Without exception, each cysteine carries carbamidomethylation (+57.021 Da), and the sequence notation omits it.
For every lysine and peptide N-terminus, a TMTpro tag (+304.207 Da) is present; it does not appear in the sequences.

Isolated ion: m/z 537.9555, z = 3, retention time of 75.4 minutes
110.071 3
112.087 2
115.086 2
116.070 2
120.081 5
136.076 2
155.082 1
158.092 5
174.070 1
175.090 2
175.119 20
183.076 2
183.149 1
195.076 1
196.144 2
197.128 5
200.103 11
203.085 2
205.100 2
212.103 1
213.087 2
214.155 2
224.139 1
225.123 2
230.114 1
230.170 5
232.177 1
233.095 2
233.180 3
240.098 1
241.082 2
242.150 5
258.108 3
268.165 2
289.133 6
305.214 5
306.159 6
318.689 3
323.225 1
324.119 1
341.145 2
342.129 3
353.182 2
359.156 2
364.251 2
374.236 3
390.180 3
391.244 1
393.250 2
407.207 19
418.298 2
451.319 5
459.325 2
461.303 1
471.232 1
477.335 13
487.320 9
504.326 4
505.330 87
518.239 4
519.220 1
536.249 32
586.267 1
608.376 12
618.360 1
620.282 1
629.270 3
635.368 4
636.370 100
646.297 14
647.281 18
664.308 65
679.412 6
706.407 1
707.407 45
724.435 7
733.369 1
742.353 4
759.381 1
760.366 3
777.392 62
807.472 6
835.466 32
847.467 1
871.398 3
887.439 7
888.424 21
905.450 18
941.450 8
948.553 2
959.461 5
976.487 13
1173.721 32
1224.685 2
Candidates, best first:
- SLMAQLQETMR (confidence 0.99)
Formula: C61[13C]7H119N17[15N]2O21S2
Intensity explained: 82%
Bonds covered: 9 of 10
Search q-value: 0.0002
Source protein: GTPase activating protein and VPS9 domains 1 (Gapvd1, A0A8I5Y674)
Species: Rattus norvegicus
Order taken from the database: S1-L2
Assignments: Imm-R-NH3 at 112.087, y(1)-NH3 at 158.092, internal MA-CO at 175.090, y(1) at 175.119, internal AQ at 200.103, internal MA at 203.085, internal TM-CO at 205.100, internal QL-CO at 214.155, internal QE-CO at 230.114, internal TM at 233.095, internal QE-H2O at 240.098, internal QL at 242.150, internal QE at 258.108, y(2)-NH3 at 289.133, intact tag at 305.214, y(2) at 306.159, internal QET-H2O at 341.145, internal QET at 359.156, a(1) at 364.251, y(3)-NH3 at 390.180, y(3) at 407.207, a(2) at 477.335, b(2)-H2O at 487.320, b(2) at 505.330, y(4)-H2O at 518.239, y(4)-NH3 at 519.220, y(4) at 536.249, a(3) at 608.376, b(3)-H2O at 618.360, b(3) at 636.370, y(5)-H2O at 646.297, y(5)-NH3 at 647.281, y(5) at 664.308, a(4) at 679.412, b(4) at 707.407, y(6)-H2O at 759.381, y(6)-NH3 at 760.366, y(6) at 777.392, a(5) at 807.472, b(5) at 835.466, y(7)-H2O at 887.439, y(7)-NH3 at 888.424, y(7) at 905.450, b(6) at 948.553, y(8)-NH3 at 959.461, y(8) at 976.487

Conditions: Sample from Rattus norvegicus. The sample: material: hippocampus; time: aged (70 weeks old at start); tmt mix: ethanol gavage and water gavage rats; fraction: 11. Enzyme used for proteolysis: trypsin. Acquired on Q Exactive HF.